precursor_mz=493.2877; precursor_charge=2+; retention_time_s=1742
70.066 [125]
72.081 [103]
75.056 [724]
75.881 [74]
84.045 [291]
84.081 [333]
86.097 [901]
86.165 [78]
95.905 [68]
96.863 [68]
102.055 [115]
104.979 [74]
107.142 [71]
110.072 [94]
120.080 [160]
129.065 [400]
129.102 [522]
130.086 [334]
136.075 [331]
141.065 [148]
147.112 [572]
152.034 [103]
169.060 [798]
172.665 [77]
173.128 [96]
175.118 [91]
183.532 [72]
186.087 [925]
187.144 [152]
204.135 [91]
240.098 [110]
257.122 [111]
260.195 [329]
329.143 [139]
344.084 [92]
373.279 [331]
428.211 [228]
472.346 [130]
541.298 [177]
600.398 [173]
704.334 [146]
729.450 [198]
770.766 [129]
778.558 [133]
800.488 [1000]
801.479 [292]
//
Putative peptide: GQAEQVLLK
Probability: 0.99
Competing matches: none in contention
Modifications: none
Theoretical neutral mass: 984.5604 Da
Precursor mass error: +0.5 ppm
Matched intensity: 65%
Order not fixed by the main ion series: G1-Q2
Peaks accounted for: y1 at 147.112, y2 at 260.195, y3 at 373.279, y4 at 472.346, y5 at 600.398, y6 at 729.450, y7 at 800.488, b2 at 186.087, b3 at 257.122, y1-H2O at 129.102, y1-NH3 at 130.086, b2-NH3 at 169.060, b3-NH3 at 240.098, int. QAE at 329.143, int. AEQV at 428.211, imm V at 72.081, imm E-H2O at 84.045, imm K-NH3 at 84.081, imm L/I at 86.097, imm E at 102.055

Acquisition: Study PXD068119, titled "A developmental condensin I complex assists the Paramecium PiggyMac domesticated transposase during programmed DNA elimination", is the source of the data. Species of origin: Paramecium tetraurelia. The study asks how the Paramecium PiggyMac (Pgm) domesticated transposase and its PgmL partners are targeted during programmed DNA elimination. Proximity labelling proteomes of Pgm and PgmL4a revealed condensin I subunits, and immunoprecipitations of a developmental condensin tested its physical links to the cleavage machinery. Digest: trypsin. Instrument: timsTOF Pro 2.